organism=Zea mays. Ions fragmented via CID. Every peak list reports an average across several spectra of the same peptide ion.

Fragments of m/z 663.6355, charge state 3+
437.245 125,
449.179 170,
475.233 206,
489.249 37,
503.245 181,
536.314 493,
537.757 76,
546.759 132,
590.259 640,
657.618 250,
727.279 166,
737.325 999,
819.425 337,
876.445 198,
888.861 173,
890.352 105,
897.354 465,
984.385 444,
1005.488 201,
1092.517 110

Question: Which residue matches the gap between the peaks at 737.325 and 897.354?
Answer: Measured gap 160.029 versus residue mass 160.031: a match to cysteine (C) with carbamidomethylation.

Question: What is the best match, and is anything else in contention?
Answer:
- VISHVPGEGESC(cam)FDWNR (confidence 0.99)

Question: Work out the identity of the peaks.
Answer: y5 (737.33), y4 (590.26), b5 (536.31), y6 (897.35), y7 (984.39), b8 (819.43), prec-H2O+++ (657.62), y3 (475.23), b10 (1005.49), b9 (876.45), b10++ (503.25), y15++ (888.86), y6++ (449.18), y12++ (727.28), b11++ (546.76), b4 (437.25), b11 (1092.52), b11-H2O++ (537.76)

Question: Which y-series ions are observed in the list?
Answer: y3, y4, y5, y6, y7, y12 and y15.

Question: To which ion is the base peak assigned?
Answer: That's y5 at m/z 737.325, in other words the last 5 residues (FDWNR), charge 1+.